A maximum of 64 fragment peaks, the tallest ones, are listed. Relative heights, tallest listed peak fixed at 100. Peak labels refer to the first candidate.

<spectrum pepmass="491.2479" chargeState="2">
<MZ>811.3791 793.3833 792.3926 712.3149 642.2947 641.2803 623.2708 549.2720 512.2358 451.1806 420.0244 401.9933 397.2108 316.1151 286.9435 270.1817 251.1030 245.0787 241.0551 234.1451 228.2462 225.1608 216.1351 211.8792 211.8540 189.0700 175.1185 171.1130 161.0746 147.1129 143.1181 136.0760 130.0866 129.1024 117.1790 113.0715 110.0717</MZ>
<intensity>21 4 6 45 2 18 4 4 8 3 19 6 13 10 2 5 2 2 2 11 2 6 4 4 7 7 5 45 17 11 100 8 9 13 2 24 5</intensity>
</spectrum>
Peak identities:
147.1129 → y1 +K
234.1451 → y2 +S
397.2108 → y3 +Y
512.2358 → y4 +D
641.2803 → y5 +E
712.3149 → y6 +A
811.3791 → y7 +V
171.1130 → b2 +GL
270.1817 → b3 +V
129.1024 → y1-H2O
130.0866 → y1-NH3
216.1351 → y2-H2O
623.2708 → y5-H2O
143.1181 → a2
245.0787 → int(ED)
251.1030 → int(YS)
316.1151 → int(AED)
136.0760 → imm(Y)
Best hit: GLVAEDYSK
Assignment confidence: 0.99
Calculated mass: 980.4815 Da | Backbone bonds with an ion: 7 of 8 | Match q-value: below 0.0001 | Protein match: tRNA 5-hydroxyuridine methyltransferase (trmR, O32036) | Position in protein: 165-173

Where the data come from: Origin (species): Bacillus subtilis subsp. subtilis str. 168. Recorded for this sample: strain: 168. The digest was prepared with trypsin. The instrument in this experiment was Q Exactive.